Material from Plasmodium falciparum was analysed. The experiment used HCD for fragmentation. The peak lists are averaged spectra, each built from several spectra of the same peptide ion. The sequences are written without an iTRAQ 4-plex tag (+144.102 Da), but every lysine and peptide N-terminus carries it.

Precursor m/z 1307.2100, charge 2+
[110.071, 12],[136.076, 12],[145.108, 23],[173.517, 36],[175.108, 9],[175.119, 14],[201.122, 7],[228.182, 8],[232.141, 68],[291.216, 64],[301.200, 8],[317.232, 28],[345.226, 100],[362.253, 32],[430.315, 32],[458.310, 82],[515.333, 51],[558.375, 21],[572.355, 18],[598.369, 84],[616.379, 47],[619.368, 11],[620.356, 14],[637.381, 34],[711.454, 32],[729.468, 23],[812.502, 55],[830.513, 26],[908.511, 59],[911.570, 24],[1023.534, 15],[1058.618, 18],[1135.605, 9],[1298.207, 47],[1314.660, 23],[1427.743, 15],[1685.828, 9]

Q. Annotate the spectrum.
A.
m/z 136.076: Y immonium
m/z 145.108: tag ion
m/z 201.122: int(TV)
m/z 232.141: b1
m/z 291.216: y1
m/z 317.232: a2
m/z 345.226: b2
m/z 362.253: y2
m/z 430.315: a3
m/z 458.310: b3
m/z 515.333: b4
m/z 598.369: b5-H2O
m/z 616.379: b5
m/z 619.368: y4-H2O
m/z 620.356: y4-NH3
m/z 637.381: y4
m/z 711.454: b6-H2O
m/z 729.468: b6
m/z 812.502: b7-H2O
m/z 830.513: b7
m/z 908.511: y6
m/z 911.570: b8-H2O
m/z 1023.534: y7
m/z 1058.618: b9
m/z 1298.207: prec-H2O²⁺
m/z 1314.660: y9
m/z 1427.743: y10

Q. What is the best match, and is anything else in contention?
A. SILGTLTVEQIYQDRDQFAK
Assignment confidence: confident